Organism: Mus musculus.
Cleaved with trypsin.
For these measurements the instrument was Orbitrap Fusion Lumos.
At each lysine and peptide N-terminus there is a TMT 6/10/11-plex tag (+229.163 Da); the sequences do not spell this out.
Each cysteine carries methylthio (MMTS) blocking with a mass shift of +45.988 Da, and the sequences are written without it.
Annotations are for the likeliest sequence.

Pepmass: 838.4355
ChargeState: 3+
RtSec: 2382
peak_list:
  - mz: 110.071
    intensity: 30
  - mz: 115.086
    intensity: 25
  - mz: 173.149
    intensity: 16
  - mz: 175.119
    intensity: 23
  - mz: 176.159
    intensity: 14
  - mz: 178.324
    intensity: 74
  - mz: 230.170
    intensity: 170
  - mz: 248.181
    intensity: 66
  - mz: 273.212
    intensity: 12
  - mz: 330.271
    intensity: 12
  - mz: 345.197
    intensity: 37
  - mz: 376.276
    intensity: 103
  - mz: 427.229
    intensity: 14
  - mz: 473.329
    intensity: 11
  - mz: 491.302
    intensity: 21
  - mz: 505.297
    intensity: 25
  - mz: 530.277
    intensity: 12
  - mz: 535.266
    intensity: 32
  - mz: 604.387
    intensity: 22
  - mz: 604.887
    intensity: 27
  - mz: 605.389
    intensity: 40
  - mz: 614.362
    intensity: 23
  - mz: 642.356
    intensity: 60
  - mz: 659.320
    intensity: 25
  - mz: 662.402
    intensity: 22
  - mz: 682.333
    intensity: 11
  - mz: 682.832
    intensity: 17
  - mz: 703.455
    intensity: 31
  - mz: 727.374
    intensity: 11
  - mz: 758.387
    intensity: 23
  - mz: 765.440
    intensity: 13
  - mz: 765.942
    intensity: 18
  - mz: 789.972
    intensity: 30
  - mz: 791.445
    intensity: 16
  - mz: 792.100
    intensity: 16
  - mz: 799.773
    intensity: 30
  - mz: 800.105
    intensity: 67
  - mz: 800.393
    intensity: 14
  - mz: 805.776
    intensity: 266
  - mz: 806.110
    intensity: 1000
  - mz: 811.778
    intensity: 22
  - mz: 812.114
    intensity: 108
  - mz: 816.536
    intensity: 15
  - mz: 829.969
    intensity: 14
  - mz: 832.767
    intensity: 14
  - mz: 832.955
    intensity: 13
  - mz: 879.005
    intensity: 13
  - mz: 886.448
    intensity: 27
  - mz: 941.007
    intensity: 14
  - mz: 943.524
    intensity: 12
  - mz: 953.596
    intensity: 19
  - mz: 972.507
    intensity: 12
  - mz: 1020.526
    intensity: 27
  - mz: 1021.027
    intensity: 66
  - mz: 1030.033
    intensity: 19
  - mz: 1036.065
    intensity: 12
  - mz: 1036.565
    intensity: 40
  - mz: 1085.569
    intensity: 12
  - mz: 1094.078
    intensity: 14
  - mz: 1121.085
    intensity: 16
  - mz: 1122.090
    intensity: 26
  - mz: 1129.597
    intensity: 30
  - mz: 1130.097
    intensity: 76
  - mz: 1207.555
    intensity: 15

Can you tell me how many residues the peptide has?
Residue count: 17.

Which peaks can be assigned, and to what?
  376.28 y1
  491.30 y2
  604.39 y3
  703.46 y4
  816.54 y5
  953.60 y6
  604.89 y8^2
  662.40 y9^2
  345.20 b1
  530.28 b3
  659.32 b4
  758.39 b5
  886.45 b6
  765.44 y11-H3PO4^2
  879.01 y13-H3PO4^2
  943.52 y14-H3PO4^2
  1036.07 y16-H3PO4^2
  1207.56 b9-H3PO4
  682.33 b10-H3PO4^2
  800.39 b12-H3PO4^2
  1020.53 b16-H3PO4^2
  805.78 precursor-H3PO4^3
  832.77 precursor-NH3^3
  110.07 immonium H
  230.17 tag ion
  605.39 y8^2+i
  682.83 b10-H3PO4^2+i
  765.94 y11-H3PO4^2+i

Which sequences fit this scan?
1. DGQEVQHS[Phospho]DRVHIVIDK: confident, 99%

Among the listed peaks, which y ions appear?
y1, y2, y3, y4, y5, y6, y8 and y9.

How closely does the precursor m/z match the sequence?
With a calculated m/z of 838.4353, the error comes to +0.2 ppm.

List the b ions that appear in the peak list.
b1, b3, b4, b5 and b6.